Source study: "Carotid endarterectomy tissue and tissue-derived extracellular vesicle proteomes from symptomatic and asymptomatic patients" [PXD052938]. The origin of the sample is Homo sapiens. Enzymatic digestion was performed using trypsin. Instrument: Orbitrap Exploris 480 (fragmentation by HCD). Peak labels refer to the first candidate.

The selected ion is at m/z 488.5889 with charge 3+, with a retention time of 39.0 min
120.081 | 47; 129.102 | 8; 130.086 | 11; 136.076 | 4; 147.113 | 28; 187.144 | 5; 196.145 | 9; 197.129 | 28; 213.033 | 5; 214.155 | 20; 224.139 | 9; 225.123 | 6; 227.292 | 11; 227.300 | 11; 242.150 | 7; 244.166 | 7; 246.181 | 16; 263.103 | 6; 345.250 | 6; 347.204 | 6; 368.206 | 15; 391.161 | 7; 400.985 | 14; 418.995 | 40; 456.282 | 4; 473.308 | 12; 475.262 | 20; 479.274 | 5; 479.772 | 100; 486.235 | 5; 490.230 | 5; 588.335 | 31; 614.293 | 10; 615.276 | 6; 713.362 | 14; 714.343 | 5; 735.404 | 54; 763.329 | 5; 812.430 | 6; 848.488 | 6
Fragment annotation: 347.204: y3 +TAR; 475.262: y4 +Q; 588.335: y5 +I; 763.329: b8
Interpretation: TM[Oxidation]LESAGGLIQTAR (probable, 90%)
Mods: oxidation on M2; Molecular formula: C60H106N18O22S; Monoisotopic mass: 1462.7450 Da; Share of listed intensity explained: 10%; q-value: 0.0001; Protein match: Talin-1 (TLN1, Q9Y490); Measured neutral mass: 1462.745 Da